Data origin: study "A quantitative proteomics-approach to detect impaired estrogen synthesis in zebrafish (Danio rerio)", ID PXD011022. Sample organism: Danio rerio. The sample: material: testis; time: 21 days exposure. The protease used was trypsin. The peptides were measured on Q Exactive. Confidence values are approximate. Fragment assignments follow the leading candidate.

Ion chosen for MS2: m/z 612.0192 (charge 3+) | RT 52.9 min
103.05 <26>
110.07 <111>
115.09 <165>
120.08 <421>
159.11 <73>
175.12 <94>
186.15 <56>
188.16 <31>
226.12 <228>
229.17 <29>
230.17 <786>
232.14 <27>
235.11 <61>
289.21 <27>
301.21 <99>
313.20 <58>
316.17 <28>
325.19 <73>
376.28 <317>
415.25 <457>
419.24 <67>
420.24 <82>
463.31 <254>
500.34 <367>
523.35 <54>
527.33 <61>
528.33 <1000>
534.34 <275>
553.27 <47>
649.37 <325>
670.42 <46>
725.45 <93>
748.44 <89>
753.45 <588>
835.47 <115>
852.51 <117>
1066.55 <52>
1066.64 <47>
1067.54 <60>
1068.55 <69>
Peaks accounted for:
* 120.08 = imm. F
* 226.12 = internal-PQ
* 230.17 = whole tag
* 235.11 = internal-FS
* 301.21 = b1
* 325.19 = y4²⁺
* 376.28 = y1
* 415.25 = b2
* 463.31 = y2
* 500.34 = a3
* 528.33 = b3
* 534.34 = y3
* 649.37 = y4
* 725.45 = a5
* 748.44 = y5
* 753.45 = b5
* 835.47 = y6
* 852.51 = b6
Peptide: [TMT6plex]-ANIPQVFSVDASK[TMT6plex] - 0.99
Precursor error: -2.4 ppm; Bond coverage: 11 of 12; From protein: Filamin-A isoform X1 (flna, A0A8M3AYA1); Residues: 1375-1387; Precursor neutral mass: 1833.036 Da; Order not fixed by the main ion series: P4-Q5